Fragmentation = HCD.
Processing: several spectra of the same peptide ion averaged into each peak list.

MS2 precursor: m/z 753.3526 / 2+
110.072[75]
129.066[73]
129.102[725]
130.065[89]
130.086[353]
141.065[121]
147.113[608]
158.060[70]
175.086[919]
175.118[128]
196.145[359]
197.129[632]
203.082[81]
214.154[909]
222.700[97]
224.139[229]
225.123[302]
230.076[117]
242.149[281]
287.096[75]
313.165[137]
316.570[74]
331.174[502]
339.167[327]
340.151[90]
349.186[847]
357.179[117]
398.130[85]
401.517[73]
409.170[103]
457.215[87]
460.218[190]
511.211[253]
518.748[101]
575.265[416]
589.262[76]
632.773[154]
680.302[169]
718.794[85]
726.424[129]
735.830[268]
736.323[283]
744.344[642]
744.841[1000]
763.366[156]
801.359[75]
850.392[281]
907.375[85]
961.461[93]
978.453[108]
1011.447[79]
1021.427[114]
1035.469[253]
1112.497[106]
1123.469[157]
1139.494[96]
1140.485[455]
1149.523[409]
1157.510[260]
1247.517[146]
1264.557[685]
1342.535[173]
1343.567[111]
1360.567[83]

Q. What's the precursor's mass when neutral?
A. M = (m/z − 1.00728) × 2 = 1504.691 Da.

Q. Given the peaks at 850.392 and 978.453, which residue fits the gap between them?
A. The gap equals 128.061 and corresponds to glutamine (Q), which has a residue mass of 128.059.

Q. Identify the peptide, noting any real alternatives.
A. QLDNGQSREEW[Oxidation]K
Certainty: 99%
Lower-ranked matches: -

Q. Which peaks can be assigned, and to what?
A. 147.113 y1, 349.186 y2, 763.366 y5, 850.392 y6, 978.453 y7, 1035.469 y8, 1149.523 y9, 575.265 y9(2+), 1264.557 y10, 632.773 y10(2+), 242.149 b2, 357.179 b3, 1157.510 b10, 680.302 b11(2+), 129.102 y1-H2O, 130.086 y1-NH3, 331.174 y2-H2O, 460.218 y3-H2O, 589.262 y4-H2O, 961.461 y7-NH3, 1247.517 y10-NH3, 1360.567 y11-NH3, 224.139 b2-H2O, 225.123 b2-NH3, 339.167 b3-H2O, 340.151 b3-NH3, 511.211 b5-NH3, 1011.447 b9-NH3, 1139.494 b10-H2O, 1140.485 b10-NH3, 1342.535 b11-NH3, 214.154 a2, 744.344 prec-H2O(2+), 744.841 prec-NH3(2+), 230.076 int. DN, 287.096 int. DNG

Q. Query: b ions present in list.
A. b2, b3, b10 and b11.

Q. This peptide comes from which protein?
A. Aspartate-semialdehyde dehydrogenase (asd, P0A9Q9), residues 233 to 244.

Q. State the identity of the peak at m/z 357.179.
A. That peak, m/z 357.179, is b3: the first 3 residues (QLD), charge 1+.

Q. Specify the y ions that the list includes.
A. y1, y2, y5, y6, y7, y8, y9 and y10.